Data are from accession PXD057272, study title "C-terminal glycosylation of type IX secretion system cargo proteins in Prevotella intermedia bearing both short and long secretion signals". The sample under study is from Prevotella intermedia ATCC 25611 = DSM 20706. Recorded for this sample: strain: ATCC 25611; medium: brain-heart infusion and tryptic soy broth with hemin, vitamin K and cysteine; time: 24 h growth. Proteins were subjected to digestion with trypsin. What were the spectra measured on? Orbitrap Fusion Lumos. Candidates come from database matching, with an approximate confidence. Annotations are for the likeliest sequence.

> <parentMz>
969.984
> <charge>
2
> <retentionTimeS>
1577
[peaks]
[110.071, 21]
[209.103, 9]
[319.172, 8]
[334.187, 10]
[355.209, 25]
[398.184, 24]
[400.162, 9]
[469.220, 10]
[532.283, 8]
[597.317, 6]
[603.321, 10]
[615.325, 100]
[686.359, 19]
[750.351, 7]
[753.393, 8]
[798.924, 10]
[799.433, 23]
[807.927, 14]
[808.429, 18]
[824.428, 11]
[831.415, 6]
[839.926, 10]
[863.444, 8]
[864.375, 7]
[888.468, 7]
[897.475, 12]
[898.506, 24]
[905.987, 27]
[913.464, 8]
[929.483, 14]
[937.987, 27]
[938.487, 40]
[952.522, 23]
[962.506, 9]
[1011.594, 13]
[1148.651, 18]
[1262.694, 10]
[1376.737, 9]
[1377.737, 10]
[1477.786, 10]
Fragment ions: 938.49 is p-64^2 isotope; 937.99 is p-64^2; 398.18 is b3; 898.51 is y10-64; 110.07 is H immonium; 686.36 is y8-64; 808.43 is y16-64^2 isotope; 1148.65 is y12-64; 807.93 is y16-64^2; 1011.59 is y11-64; 839.93 is y16^2; 1262.69 is y13-64; 1477.79 is y15-64; 603.32 is y7; 1377.74 is y14-64 isotope; 334.19 is b3-64; 1376.74 is y14-64; 962.51 is y10; 532.28 is y6; 913.46 is b8-64; 319.17 is y3; 863.44 is y9; 864.38 is b7; 750.35 is y8; 831.42 is y16-17^2
Peptide matches:
* M[Oxidation]IHTNNHLVIM[Oxidation]AGGVGSR (prob. 99%)
Chemical formula: C80H135N27O25S2
Monoisotopic mass: 1937.9564 Da
Share of listed intensity explained: 54%
Cleavages seen: 9 of 17
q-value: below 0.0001
Residues whose order the peaks leave open: M1-I2, T4-H7, G13-V15, G16-R18